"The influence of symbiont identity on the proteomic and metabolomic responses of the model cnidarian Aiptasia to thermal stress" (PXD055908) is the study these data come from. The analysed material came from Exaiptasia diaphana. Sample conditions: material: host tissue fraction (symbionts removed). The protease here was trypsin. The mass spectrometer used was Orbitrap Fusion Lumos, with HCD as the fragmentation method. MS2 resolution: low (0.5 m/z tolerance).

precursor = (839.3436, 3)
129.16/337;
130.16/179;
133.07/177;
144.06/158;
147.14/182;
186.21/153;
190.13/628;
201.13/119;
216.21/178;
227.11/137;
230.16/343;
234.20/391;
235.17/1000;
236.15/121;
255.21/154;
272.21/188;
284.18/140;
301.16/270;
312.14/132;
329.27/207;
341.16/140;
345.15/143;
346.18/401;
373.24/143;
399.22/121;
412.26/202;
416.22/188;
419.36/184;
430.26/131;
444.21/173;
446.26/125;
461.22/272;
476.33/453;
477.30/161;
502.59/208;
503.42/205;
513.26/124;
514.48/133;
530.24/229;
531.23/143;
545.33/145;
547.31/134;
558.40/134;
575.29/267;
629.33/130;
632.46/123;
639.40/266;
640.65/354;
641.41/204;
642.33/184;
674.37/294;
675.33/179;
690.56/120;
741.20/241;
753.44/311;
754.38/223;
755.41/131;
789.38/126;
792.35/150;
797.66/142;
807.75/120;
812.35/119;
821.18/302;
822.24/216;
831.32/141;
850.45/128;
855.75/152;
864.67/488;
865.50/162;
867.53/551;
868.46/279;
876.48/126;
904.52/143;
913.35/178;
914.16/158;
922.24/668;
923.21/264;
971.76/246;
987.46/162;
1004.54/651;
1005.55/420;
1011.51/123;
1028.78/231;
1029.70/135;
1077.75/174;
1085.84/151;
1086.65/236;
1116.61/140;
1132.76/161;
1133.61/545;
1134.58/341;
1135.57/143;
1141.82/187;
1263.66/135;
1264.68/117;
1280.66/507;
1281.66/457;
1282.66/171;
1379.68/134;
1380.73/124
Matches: {"[Carbamidomethyl]-C[Carbamidomethyl]QDNVDSC[Carbamidomethyl]TVFEHNNYGGQSK": "uncertain"}
Precursor neutral mass: 2515.009 Da
Fragment assignments: y(1) = 147.14; y(2) = 234.20; y(4) = 419.36; y(5) = 476.33; y(6) = 639.40; y(7) = 753.44; y(8) = 867.53; y(9) = 1004.54; y(10) = 1133.61; y(11) = 1280.66; y(11)^2+ = 640.65; y(12) = 1379.68; y(12)^2+ = 690.56; y(13)^2+ = 741.20; y(14)^2+ = 821.18; y(15)^2+ = 864.67; y(16)^2+ = 922.24; y(17)^2+ = 971.76; y(18)^2+ = 1028.78; b(2) = 346.18; b(3) = 461.22; b(4) = 575.29; b(5) = 674.37; b(6) = 789.38; b(7) = 876.48; y(1)-H2O = 129.16; y(2)-H2O = 216.21; y(8)-NH3 = 850.45; y(11)-NH3 = 1263.66; b(3)-NH3 = 444.21; a(1) = 190.13; a(4) = 547.31; y(5) 13C = 477.30; y(8) 13C = 868.46; y(9) 13C = 1005.55; y(10) 13C = 1134.58; y(11)-NH3 13C = 1264.68; y(11) 13C = 1281.66; y(12) 13C = 1380.73